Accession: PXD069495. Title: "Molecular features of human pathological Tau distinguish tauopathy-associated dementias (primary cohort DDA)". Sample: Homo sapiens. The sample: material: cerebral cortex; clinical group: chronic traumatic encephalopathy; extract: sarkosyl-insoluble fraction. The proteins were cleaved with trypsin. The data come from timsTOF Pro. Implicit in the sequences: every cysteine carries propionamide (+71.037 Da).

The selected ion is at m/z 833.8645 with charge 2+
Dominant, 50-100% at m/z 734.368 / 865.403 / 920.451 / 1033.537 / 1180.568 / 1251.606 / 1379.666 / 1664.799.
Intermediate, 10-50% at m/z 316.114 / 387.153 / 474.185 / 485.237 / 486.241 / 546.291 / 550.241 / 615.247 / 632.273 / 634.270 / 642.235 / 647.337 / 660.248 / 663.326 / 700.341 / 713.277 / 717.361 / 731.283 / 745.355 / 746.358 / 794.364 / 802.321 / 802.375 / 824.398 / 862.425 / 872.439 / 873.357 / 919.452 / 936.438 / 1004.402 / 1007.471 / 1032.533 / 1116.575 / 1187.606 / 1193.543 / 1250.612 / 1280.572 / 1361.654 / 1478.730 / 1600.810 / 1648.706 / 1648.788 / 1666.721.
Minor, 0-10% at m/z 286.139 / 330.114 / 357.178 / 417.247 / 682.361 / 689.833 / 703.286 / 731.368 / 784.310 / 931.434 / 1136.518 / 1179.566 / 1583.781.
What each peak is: {"y7": 865.40, "y8": 936.44, "y6": 794.36, "y9": 1007.47, "y5": 663.33, "precursor": 1666.72, "y12-NH3++": 632.27, "y11": 1193.54, "y4": 550.24, "b8": 731.28, "b9": 802.32, "b7": 660.25, "y4-CH4SO": 486.24, "y12": 1280.57, "b8-H2O": 713.28, "b10": 873.36, "b5": 474.19, "b3": 316.11, "b4": 387.15, "b11": 1004.40, "b7-H2O": 642.24, "y8-CH4SO": 872.44, "y10": 1136.52, "b9-H2O": 784.31, "a8": 703.29}
Top candidate: AEDASGEAAAMLNNM(ox)R
Match probability: 99%
Chemical formula: C64H107N21O27S2; Monoisotopic mass: 1665.7087 Da; Intensity explained: 37%; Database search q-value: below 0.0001; Order not shown by the fragments: A1-D3, N13-R16